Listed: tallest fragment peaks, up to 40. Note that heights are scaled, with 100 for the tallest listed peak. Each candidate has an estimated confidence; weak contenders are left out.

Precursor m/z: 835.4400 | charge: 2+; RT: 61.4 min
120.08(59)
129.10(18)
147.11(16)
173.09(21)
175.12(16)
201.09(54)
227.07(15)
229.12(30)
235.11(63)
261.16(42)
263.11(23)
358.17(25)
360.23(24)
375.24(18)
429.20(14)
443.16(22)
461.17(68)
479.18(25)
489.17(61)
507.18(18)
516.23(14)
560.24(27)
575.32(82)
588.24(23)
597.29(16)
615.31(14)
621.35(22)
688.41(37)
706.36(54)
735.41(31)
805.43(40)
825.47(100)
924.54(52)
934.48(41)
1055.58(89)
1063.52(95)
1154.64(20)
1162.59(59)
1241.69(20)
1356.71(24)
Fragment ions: 825.47 is y7 | 1055.58 is y9 | 575.32 is y5 | 201.09 is b2 | 924.54 is y8 | 688.41 is y6 | 735.41 is y13++ | 229.12 is int(LD) | 358.17 is int(ELD) | 1356.71 is y12 | 621.35 is y11++ | 173.09 is a2 | 1154.64 is y10 | 1241.69 is y11 | 375.24 is y3 | 597.29 is b6-H2O | 175.12 is y1 | 429.20 is b4 | 516.23 is b5 | 615.31 is b6
Candidates, best first:
1. AELDSVMVHLAESLR: probable
PTMs: none
Formula: C71H120N20O24S
Monoisotopic mass: 1668.8505 Da
Precursor error: +8.9 ppm
Backbone bonds with an ion: 11 of 14
Protein: Methionine--tRNA ligase (metG, A0AAW9JS14)
Species: Carnobacterium maltaromaticum
Measured neutral mass: 1668.865 Da
Residues whose order the peaks leave open: A1-E2, A11-E12, S13-L14

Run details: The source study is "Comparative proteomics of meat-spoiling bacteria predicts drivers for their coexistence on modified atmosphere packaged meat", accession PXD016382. Conditions of this sample: material: bacterial cells; medium: meat simulation medium; time: exponential growth phase. Proteolysis was carried out with trypsin. Which instrument and fragmentation? Q Exactive HF-X and HCD.